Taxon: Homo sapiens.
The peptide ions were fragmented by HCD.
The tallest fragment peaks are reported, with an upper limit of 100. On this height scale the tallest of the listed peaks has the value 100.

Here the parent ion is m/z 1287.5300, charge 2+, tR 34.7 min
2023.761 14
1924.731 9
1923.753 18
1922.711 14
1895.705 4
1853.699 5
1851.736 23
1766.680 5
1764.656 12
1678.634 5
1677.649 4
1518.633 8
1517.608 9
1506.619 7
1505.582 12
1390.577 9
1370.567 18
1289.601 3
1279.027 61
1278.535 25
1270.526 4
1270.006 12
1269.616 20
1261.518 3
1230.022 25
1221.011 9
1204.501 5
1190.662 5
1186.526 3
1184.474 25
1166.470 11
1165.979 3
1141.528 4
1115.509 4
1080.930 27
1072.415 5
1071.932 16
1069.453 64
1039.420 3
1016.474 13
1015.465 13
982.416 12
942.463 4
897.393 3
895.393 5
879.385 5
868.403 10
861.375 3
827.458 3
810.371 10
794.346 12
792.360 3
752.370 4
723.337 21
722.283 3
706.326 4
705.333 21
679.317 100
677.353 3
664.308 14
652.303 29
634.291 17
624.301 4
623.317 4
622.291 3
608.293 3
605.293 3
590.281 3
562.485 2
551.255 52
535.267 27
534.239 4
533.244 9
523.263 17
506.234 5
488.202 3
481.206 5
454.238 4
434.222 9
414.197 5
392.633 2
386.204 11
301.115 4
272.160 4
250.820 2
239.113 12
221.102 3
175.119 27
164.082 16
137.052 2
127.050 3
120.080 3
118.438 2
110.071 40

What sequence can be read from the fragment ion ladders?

Precursor neutral mass is 2573.045 Da (m/z 1287.5300, charge state 2+).

The y ions, taken from the C-terminus, build up from water plus a proton (19.018):
y1 175.119: +156.101 = R
y(n) 535.267: +360.148 = an open gap
y(n) 622.291: +87.024 = S
y(n) 679.317: +57.026 = G
y(n) 794.346: +115.029 = D
y(n) 895.393: +101.047 = T
y(n) 982.416: +87.023 = S
y(n) 1069.453: +87.037 = S
y(n) 1184.474: +115.021 = D
y(n) 1370.567: +186.093 = W
y(n) 1677.649: +307.082 = tentatively C(+57.02) + F, or C(+57.02) + M(+15.99), order unknown
From the last y ion to the intact peptide (MH+): 896.40 = an open gap

b series from the N-terminal end, starting value H+ (1.007):
b(n) 301.115: +300.108 = tentatively H + Y, or N + W, order unknown
b(n) 414.197: +113.082 = L/I
b(n) 551.255: +137.058 = H
b(n) 652.303: +101.048 = T
b(n) 723.337: +71.034 = A
b(n) 810.371: +87.034 = S
b(n) 897.393: +87.022 = S
b(n) 1204.501: +307.108 = tentatively C(+57.02) + F, order unknown
b(n) 1390.577: +186.076 = W

From these steps alone: [300.108 Da]LHTASS[307.108 Da]WDSSTDGS[360.148 Da]R. I and L are not distinguished.

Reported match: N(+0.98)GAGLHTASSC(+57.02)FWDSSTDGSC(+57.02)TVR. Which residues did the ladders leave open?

300.108 = N(+0.98)GAG (calculated 300.107)
307.108 = C(+57.02)F (calculated 307.099)
360.148 = C(+57.02)TV (calculated 360.147)
Total: 2573.055 Da calculated, 2573.045 Da from the precursor.

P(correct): 0.99
Explained peaks:
175.119: y1+
535.267: y4+
622.291: y5+
679.317: y6+
794.346: y7+
895.393: y8+
982.416: y9+
1069.453: y10+
1184.474: y11+
1370.567: y12+
1517.608: y13+
1677.649: y14+
1851.736: y16+
1080.930: y19++
1165.979: y21++
1230.022: y23++
301.115: b4+
414.197: b5+
551.255: b6+
652.303: b7+
723.337: b8+
810.371: b9+
897.393: b10+
1204.501: b12+
1390.577: b13+
1505.582: b14+
1166.470: y11-H2O+
1071.932: y19-H2O++
1072.415: y19-NH3++
1221.011: y23-H2O++
533.244: b6-H2O+
534.239: b6-NH3+
634.291: b7-H2O+
705.333: b8-H2O+
706.326: b8-NH3+
792.360: b9-H2O+
879.385: b10-H2O+
1039.420: b11-H2O+
386.204: a5+
523.263: a6+
1278.535: precursor-H2O++
1279.027: precursor-NH3++
221.102: HT-H2O internal
239.113: HT internal
110.071: Imm-H
120.080: Imm-F